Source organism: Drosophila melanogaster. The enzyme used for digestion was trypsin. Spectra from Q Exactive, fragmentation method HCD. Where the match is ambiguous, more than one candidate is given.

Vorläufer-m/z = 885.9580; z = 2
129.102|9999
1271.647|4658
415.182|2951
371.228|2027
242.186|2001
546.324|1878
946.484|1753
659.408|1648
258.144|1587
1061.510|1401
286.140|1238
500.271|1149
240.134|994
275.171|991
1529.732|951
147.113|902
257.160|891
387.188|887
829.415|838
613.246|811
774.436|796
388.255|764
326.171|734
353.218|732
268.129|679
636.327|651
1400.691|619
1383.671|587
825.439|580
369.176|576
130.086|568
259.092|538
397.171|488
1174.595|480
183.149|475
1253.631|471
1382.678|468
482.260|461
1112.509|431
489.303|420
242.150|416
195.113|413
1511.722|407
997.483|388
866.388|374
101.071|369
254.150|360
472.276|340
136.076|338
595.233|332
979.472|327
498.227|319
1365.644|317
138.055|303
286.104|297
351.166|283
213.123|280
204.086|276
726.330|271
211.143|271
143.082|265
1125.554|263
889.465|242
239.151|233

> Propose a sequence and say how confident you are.
IKEEPLDGDDIGTLQK, secure

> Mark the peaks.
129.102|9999 y(1)-H2O
1271.647|4658 y(12)
415.182|2951 ?
371.228|2027 b(3)
242.186|2001 b(2)
546.324|1878 y(5)
946.484|1753 y(9)
659.408|1648 y(6)
258.144|1587 y(2)-NH3
1061.510|1401 y(10)
286.140|1238 internal-LDG
500.271|1149 b(4)
240.134|994 ?
275.171|991 y(2)
1529.732|951 y(14)
147.113|902 y(1)
257.160|891 y(2)-H2O
387.188|887 internal-KEE
829.415|838 y(15)++
613.246|811 internal-PLDGDD
774.436|796 y(7)
388.255|764 y(3)
326.171|734 internal-PLD
353.218|732 b(3)-H2O
268.129|679 ?
636.327|651 y(12)++
1400.691|619 y(13)
1383.671|587 b(13)
825.439|580 b(7)
369.176|576 internal-KEE-H2O
130.086|568 y(1)-NH3
259.092|538 internal-EE
397.171|488 ?
1174.595|480 y(11)
183.149|475 internal-PL-CO
1253.631|471 y(12)-H2O
1382.678|468 y(13)-H2O
482.260|461 b(4)-H2O
1112.509|431 b(10)
489.303|420 y(4)
242.150|416 internal-LQ
195.113|413 ?
1511.722|407 y(14)-H2O
997.483|388 b(9)
866.388|374 ?
101.071|369 immonium Q
254.150|360 ?
472.276|340 y(4)-NH3
136.076|338 ?
595.233|332 ?
979.472|327 b(9)-H2O
498.227|319 ?
1365.644|317 b(13)-H2O
138.055|303 ?
286.104|297 ?
351.166|283 ?
213.123|280 ?
204.086|276 ?
726.330|271 ?
211.143|271 internal-PL
143.082|265 ?
1125.554|263 ?
889.465|242 y(8)
239.151|233 ?

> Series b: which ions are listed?
b2, b3, b4, b7, b9, b10 and b13.

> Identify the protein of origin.
H/ACA ribonucleoprotein complex subunit 4 (Nop60B, O44081), residues 15 to 30; it is shared, with other genes numbering 1.